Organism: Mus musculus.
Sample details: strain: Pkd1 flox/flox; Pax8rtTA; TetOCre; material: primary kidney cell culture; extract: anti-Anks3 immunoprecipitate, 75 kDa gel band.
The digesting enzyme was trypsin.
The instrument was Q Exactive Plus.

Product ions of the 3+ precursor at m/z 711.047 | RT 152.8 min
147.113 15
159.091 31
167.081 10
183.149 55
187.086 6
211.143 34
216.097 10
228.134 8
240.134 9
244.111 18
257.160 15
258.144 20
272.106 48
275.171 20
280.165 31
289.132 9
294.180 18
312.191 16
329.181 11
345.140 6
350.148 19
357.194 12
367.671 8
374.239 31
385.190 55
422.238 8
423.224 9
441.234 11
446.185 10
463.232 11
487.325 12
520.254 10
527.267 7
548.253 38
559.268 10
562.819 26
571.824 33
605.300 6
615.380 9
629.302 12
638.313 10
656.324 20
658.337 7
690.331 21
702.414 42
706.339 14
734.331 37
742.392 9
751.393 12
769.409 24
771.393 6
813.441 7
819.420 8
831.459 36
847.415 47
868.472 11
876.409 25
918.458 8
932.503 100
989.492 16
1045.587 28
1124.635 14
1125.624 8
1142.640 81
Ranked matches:
  AAPC(pam)IYWLPLTESQIVQK: favoured, 70%
Measured neutral mass: 2130.119 Da
Annotated peaks:
147.113: y1
159.091: immonium W
183.149: LP-CO internal
211.143: LP internal
216.097: SQ internal
228.134: VQ internal
240.134: b3
244.111: PC(pam)-CO internal
257.160: y2-H2O
258.144: y2-NH3
272.106: PC(pam) internal
275.171: y2
294.180: PLT-H2O internal
312.191: PLT internal
329.181: SQI internal
345.140: ESQ internal
350.148: YW internal
374.239: y3
385.190: PC(pam)I internal
441.234: PLTE internal
446.185: TESQ internal
463.232: IYW internal
487.325: y4
527.267: b5
548.253: PC(pam)IY internal
562.819: y10-H2O²⁺
571.824: y10²⁺
615.380: y5
656.324: PLTESQ internal
690.331: b6
702.414: y6
734.331: PC(pam)IYW internal
813.441: y7-H2O
831.459: y7
847.415: PC(pam)IYWL internal
876.409: b7
932.503: y8
989.492: b8
1045.587: y9
1124.635: y10-H2O
1125.624: y10-NH3
1142.640: y10